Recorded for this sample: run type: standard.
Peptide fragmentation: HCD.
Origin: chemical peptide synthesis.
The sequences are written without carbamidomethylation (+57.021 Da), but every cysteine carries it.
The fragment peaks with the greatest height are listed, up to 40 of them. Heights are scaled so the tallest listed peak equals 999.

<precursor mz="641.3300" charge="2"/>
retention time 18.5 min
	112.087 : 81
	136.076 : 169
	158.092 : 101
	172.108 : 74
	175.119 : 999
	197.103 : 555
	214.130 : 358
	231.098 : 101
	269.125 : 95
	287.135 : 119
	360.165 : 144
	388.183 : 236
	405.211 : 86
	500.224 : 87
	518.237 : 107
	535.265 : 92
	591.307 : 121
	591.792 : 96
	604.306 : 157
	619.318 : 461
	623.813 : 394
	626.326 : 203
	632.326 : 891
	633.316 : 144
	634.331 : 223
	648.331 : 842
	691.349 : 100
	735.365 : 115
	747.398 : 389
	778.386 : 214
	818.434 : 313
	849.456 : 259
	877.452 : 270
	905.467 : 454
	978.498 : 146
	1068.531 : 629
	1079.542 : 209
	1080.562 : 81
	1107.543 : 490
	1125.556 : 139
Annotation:
175.119  y1
405.211  y3
591.307  y5
648.331  y6
747.398  y7
818.434  y8
905.467  y9
1068.531  y10
214.130  b2
535.265  b5
634.331  b6
691.349  b7
778.386  b8
877.452  b9
978.498  b10
1107.543  b11
158.092  y1-17
287.135  y2-17
388.183  y3-17
604.306  y11-17^2+
197.103  b2-17
360.165  b3-17
518.237  b5-17
849.456  a9
1079.542  a11
632.326  p-18^2+
231.098  internal TE
112.087  R-17 immonium
136.076  Y immonium
Call: GRYSAVGSVTER
Probability correct: 99%
Mods: none | Molecular formula: C53H88N18O19 | Error: -1.5 ppm | Cleavages seen: 10 of 11